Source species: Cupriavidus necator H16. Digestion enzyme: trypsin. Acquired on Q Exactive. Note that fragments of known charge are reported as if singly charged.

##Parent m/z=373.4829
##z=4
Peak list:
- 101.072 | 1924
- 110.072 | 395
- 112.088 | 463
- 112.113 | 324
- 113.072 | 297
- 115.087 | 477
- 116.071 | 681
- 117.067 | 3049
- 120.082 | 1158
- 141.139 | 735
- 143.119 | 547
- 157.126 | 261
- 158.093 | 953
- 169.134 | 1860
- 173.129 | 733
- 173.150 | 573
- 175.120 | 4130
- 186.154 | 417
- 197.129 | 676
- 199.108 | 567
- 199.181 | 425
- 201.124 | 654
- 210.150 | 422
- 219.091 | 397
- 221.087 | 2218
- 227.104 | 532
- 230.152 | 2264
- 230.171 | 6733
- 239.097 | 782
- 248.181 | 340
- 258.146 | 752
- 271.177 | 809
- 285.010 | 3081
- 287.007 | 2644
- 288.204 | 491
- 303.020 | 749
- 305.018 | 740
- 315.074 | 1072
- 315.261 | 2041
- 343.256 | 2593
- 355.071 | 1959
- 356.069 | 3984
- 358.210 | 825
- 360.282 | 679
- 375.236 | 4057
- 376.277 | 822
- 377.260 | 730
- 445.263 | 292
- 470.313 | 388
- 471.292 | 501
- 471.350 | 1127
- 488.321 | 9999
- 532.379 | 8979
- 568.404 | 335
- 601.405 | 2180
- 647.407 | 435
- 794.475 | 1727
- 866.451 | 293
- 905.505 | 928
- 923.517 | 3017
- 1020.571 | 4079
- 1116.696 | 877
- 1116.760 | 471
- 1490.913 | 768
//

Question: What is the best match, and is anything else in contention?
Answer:
#1 LK(tmt)PEFDK(tmt)R (prob. 99%)

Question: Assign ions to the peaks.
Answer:
- imm. R-NH3, 112.09
- imm. F, 120.08
- y1-NH3, 158.09
- y1, 175.12
- tag ion, 230.17
- b2, 471.35
- y2, 532.38
- b3, 568.40
- y3, 647.41
- y4, 794.48
- y5-H2O, 905.51
- y5, 923.52
- y6, 1020.57
- prec, 1490.91

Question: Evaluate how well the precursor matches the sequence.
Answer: The calculated m/z equals 373.4828; accordingly, the error equals +0.2 ppm.

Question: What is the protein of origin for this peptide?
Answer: Peroxiredoxin (H16_B2239, Q0JZ03), residues 55 to 62.

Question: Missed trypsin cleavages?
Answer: 1 left uncut: after K7.